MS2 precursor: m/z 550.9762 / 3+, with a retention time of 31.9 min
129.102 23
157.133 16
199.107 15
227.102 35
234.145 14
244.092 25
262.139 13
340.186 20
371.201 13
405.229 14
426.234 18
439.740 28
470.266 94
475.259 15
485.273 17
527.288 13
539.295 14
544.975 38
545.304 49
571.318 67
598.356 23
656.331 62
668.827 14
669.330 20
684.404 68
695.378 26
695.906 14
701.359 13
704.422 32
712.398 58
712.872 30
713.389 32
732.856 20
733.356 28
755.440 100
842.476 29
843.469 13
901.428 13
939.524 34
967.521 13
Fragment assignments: y1-H2O = 129.10 | y2 = 234.15 | b2 = 244.09 | y3 = 371.20 | b7++ = 405.23 | b8-H2O++ = 439.74 | y9++ = 470.27 | b9-H2O++ = 475.26 | b4 = 485.27 | y10++ = 527.29 | precursor-H2O+++ = 544.98 | precursor-NH3+++ = 545.30 | y5 = 571.32 | b5 = 598.36 | y6 = 684.40 | b6-NH3 = 695.38 | y13-NH3++ = 695.91 | y13++ = 704.42 | b6 = 712.40 | y7 = 755.44 | y8 = 842.48 | y9 = 939.52 | b9 = 967.52
ID: DQKILNPSALSLHSK
Confidence in the match: 99%
Next best: none
Theoretical neutral mass: 1649.9101 Da
Precursor error: -2.0 ppm
Explained intensity: 68%
Precursor neutral mass: 1649.907 Da

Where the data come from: The sample: run type: standard. Ion dissociation was performed by HCD. These are synthetic peptides, not a digest.